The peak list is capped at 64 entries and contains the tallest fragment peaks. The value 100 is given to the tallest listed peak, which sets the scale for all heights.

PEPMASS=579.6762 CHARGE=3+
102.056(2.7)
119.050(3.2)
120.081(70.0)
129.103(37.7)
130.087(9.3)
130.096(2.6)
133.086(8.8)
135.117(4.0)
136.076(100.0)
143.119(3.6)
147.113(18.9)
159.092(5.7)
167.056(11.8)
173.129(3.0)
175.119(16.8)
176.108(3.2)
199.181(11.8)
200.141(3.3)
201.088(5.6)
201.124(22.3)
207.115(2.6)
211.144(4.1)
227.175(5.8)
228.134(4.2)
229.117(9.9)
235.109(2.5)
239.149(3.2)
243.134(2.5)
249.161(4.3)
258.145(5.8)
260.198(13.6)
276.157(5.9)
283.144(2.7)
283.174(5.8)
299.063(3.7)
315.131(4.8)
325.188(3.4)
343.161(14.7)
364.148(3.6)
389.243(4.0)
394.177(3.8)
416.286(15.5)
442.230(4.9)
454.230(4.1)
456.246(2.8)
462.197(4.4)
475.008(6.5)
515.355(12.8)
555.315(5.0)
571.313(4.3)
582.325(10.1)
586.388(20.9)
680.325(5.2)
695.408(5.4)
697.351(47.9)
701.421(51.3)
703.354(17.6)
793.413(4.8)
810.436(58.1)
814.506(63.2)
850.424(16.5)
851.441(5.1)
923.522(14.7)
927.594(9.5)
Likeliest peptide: DLKPENLLLDAVGVLK
Match confidence: very strong, 99%
PTMs: none
Precursor error: -0.9 ppm
Bond coverage: 10 of 15
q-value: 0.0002
Interpreted peaks: 814.506 = y8, 810.436 = b7, 701.421 = y7, 697.351 = b6, 129.103 = y1-18, 201.124 = a2, 586.388 = y6, 147.113 = y1, 416.286 = y4, 343.161 = internal-DAVG, 923.522 = b8, 260.198 = y2, 515.355 = y5, 199.181 = internal-LL-28, 229.117 = b2, 927.594 = y9, 130.087 = y1-17, 227.175 = internal-LL, 680.325 = b6-17, 793.413 = b7-17, 228.134 = internal-NL, 454.230 = internal-PENL, 200.141 = internal-NL-28, 102.056 = Imm-E

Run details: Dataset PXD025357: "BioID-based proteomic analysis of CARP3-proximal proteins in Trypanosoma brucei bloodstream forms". The material is from Trypanosoma brucei. The sample: material: cells; time: bloodstream form. Protease used: trypsin. Acquired on Q Exactive. Multiply charged fragments may be listed at their singly charged m/z, since the data were charge-deconvoluted.